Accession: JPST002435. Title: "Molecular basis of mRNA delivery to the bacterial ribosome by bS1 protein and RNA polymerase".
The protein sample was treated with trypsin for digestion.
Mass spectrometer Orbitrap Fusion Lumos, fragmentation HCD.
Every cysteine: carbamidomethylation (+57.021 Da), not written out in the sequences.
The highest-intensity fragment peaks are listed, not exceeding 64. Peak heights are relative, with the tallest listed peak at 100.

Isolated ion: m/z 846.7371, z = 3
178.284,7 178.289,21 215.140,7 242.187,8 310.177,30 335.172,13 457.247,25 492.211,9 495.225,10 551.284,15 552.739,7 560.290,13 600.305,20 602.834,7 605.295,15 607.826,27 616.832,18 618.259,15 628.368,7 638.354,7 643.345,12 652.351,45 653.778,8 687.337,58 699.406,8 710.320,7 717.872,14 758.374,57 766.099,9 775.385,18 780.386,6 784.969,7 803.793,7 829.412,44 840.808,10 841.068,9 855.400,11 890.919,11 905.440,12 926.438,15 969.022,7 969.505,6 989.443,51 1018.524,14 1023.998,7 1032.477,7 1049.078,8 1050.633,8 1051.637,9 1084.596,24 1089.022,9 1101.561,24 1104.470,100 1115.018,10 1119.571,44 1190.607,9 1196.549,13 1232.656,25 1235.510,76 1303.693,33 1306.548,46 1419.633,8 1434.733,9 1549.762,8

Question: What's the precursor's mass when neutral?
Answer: Neutral mass: 2537.189 Da; formula: (m/z − 1.00728) × 3.

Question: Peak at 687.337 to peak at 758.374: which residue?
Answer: The difference is 71.037, which corresponds to alanine (A), residue mass 71.037.

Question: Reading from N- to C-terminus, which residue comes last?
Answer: Lysine, i.e. K.

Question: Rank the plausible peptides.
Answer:
1. AAGYELGKDITLAMDCAASE[+14.0157]FYK, probability 90%

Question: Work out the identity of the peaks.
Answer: y9 = 1104.47 | y10 = 1235.51 | y5 = 687.34 | y6 = 758.37 | y8 = 989.44 | y11 = 1306.55 | b13++ = 652.35 | y7 = 829.41 | b11 = 1119.57 | b13 = 1303.69 | y2 = 310.18 | b12-H2O++ = 607.83 | y3 = 457.25 | b12 = 1232.66 | b11-H2O = 1101.56 | y4 = 600.31 | b12++ = 616.83 | b15++ = 775.39 | b18++ = 926.44 | y10++ = 618.26 | b11-H2O++ = 551.28 | b6 = 605.30 | b14++ = 717.87 | b10 = 1018.52 | b11++ = 560.29 | b22++ = 1196.55 | b9 = 905.44 | b13-H2O++ = 643.35 | b17++ = 890.92 | b16++ = 855.40 | b21++ = 1115.02 | y8++ = 495.23 | p-NH3+++ = 841.07 | b5 = 492.21 | b14 = 1434.73 | y12 = 1419.63 | y11++ = 653.78 | b15 = 1549.76 | y9++ = 552.74 | b20-H2O++ = 1032.48 | internal IT = 215.14 | y12++ = 710.32 | y18++ = 1024.00

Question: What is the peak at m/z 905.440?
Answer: Ion: b9. m/z: 905.440. Corresponds to the first 9 residues (AAGYELGKD), charge 1+.

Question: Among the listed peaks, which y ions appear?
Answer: y2, y3, y4, y5, y6, y7, y8, y9, y10, y11, y12 and y18.